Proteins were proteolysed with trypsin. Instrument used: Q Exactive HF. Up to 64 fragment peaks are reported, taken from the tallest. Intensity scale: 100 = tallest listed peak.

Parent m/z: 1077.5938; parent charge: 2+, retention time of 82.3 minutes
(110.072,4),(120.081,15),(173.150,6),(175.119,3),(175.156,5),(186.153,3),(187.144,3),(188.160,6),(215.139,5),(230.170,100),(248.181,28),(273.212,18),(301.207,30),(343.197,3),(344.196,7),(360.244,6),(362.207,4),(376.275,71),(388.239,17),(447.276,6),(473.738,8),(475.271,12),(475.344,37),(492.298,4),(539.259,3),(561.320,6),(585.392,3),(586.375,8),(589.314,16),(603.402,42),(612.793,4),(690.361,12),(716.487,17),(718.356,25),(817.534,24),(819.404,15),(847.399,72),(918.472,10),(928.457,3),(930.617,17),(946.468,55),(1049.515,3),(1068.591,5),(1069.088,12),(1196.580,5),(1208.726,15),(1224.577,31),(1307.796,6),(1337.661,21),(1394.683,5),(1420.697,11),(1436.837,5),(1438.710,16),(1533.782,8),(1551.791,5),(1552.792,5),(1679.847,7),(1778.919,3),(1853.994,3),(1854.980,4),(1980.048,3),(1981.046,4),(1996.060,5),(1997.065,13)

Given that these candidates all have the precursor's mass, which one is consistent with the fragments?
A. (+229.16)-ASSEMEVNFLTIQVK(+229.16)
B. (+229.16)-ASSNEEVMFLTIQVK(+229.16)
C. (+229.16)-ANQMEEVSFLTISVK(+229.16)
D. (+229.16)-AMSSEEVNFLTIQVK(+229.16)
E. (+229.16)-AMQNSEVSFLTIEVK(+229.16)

B; (+229.16)-ASSNEEVMFLTIQVK(+229.16). Matches (b and y ions) = 16 for A, 23 for B, 6 for C, 14 for D and 6 for E.

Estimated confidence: high, 99%
Labelled peaks: 376.275 = y1+, 475.344 = y2+, 603.402 = y3+, 716.487 = y4+, 817.534 = y5+, 930.617 = y6+, 1208.726 = y8+, 1307.796 = y9+, 1436.837 = y10+, 1853.994 = y14+, 301.207 = b1+, 388.239 = b2+, 475.271 = b3+, 589.314 = b4+, 718.356 = b5+, 847.399 = b6+, 946.468 = b7+, 1224.577 = b9+, 1337.661 = b10+, 1438.710 = b11+, 1551.791 = b12+, 1679.847 = b13+, 1778.919 = b14+, 585.392 = y3-H2O+, 586.375 = y3-NH3+, 928.457 = b7-H2O+, 1420.697 = b11-H2O+, 1533.782 = b12-H2O+, 273.212 = a1+, 360.244 = a2+, 447.276 = a3+, 561.320 = a4+, 690.361 = a5+, 819.404 = a6+, 918.472 = a7+, 1196.580 = a9+, 1068.591 = precursor-H2O++, 1069.088 = precursor-NH3++, 187.144 = internal LT-CO, 215.139 = internal LT, 343.197 = internal TIQ, 344.196 = internal FLT-H2O, 362.207 = internal FLT, 120.081 = imm(F), 230.170 = whole tag, 1552.792 = b12+ isotope, 1854.980 = y14+ isotope